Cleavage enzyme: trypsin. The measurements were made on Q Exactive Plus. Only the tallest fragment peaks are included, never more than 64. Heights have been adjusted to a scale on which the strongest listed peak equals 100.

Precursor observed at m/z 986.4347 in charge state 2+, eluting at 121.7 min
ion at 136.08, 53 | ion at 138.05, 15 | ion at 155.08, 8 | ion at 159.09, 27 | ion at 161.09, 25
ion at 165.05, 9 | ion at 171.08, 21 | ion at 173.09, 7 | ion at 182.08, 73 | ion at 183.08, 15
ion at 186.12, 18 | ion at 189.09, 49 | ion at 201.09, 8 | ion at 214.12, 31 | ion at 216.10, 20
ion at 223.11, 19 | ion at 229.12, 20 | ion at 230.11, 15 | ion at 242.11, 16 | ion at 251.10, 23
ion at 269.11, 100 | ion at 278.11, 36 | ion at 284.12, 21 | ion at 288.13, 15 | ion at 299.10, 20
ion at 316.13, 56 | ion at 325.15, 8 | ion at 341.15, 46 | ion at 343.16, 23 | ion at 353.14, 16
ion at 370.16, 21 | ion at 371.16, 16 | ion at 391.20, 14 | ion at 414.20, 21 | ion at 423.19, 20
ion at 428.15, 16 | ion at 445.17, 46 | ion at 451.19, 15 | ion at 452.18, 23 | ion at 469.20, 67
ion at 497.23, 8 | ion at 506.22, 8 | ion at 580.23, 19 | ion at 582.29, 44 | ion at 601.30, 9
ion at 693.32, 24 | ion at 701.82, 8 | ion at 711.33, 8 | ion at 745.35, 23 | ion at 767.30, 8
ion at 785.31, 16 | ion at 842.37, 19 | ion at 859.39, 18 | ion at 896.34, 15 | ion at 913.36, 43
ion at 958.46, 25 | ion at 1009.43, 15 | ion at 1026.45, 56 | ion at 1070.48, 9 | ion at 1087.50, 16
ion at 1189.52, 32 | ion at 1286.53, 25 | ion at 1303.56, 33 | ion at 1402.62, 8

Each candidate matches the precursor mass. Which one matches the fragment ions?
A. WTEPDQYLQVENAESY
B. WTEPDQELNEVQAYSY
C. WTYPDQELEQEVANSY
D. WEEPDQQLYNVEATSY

Option: D; peptide: WEEPDQQLYNVEATSY. Count of matched b and y ions: 4 for A, 4 for B, 4 for C and 11 for D.

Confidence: 0.99
Ion assignments: y1 +Y at 182.08, y2 +S at 269.11, y3 +T at 370.16, b2 +WE at 316.13, b3 +E at 445.17, b6 +PDQ at 785.31, b7 +Q at 913.36, b8 +L at 1026.45, b9 +Y at 1189.52, b10 +N at 1303.56, b11 +V at 1402.62, y2-18 at 251.10, y4-18 at 423.19, b6-18 at 767.30, b7-17 at 896.34, b8-17 at 1009.43, b10-17 at 1286.53, a2 at 288.13, internal AT-18 at 155.08, internal TS-28 at 161.09, internal TS-18 at 171.08, internal AT at 173.09, internal EA-18 at 183.08, internal NV-28 at 186.12, internal TS at 189.09, internal EA at 201.09, internal NV at 214.12, internal VE at 229.12, internal YN at 278.11, internal NVE-18 at 325.15, internal PDQ at 341.15, internal NVE at 343.16, internal LYN at 391.20, internal NVEA at 414.20, internal PDQQ at 469.20, internal YNVE at 506.22, internal PDQQL at 582.29, internal PDQQLY at 745.35, Y immonium at 136.08, W immonium at 159.09